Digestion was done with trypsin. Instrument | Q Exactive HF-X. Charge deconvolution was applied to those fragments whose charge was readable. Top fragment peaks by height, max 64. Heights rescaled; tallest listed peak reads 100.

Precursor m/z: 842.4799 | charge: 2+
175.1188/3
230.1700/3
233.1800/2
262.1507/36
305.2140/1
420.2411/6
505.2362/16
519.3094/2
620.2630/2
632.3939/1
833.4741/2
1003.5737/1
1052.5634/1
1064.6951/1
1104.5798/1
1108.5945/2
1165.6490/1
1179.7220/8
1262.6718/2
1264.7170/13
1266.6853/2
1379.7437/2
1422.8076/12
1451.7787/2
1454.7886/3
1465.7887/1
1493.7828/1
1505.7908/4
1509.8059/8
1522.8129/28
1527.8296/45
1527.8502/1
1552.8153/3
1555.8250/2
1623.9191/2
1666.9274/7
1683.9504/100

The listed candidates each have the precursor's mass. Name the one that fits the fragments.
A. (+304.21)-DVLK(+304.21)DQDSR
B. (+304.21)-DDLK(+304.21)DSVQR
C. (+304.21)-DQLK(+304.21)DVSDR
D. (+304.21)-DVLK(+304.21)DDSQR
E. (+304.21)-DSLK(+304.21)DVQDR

A, that is, (+304.21)-DVLK(+304.21)DQDSR.

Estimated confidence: 0.99
What each peak is: 175.1188 y1 | 262.1507 y2 | 505.2362 y4 | 620.2630 y5 | 1052.5634 y6 | 1165.6490 y7 | 1264.7170 y8 | 420.2411 b1 | 519.3094 b2 | 632.3939 b3 | 1064.6951 b4 | 1179.7220 b5 | 1422.8076 b7 | 833.4741 prec-H2O++ | 1683.9504 prec | 305.2140 whole tag